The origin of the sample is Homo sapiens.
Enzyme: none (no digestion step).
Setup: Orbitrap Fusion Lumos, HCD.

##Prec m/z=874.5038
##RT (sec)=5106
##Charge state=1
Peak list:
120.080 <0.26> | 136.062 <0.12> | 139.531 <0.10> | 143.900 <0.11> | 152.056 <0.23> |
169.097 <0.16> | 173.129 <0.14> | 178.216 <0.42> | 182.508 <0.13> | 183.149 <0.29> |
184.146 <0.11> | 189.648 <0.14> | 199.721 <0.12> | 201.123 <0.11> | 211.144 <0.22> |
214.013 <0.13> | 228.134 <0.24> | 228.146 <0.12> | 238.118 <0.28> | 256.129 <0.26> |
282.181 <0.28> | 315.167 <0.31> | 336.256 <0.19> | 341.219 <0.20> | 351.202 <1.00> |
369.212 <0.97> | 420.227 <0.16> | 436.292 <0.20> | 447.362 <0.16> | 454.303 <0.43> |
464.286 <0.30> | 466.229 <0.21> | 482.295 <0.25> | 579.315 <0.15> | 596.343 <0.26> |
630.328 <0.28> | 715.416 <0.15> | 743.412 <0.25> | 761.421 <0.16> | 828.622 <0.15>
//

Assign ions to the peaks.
{"761.421": "y7", "211.144": "b2 +LP", "282.181": "b3 +A", "369.212": "b4 +S", "482.295": "b5 +I", "596.343": "b6 +N", "743.412": "b7 +F", "351.202": "b4-H2O", "464.286": "b5-H2O", "579.315": "b6-NH3", "183.149": "a2", "341.219": "a4", "454.303": "a5", "715.416": "a7", "169.097": "int PA", "173.129": "int SI-CO", "201.123": "int SI", "228.134": "int IN", "238.118": "int PAS-H2O", "256.129": "int PAS", "315.167": "int SIN", "630.328": "int PASINF", "120.080": "immonium F"}

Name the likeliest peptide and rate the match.
LPASINFI (very strong, 98%)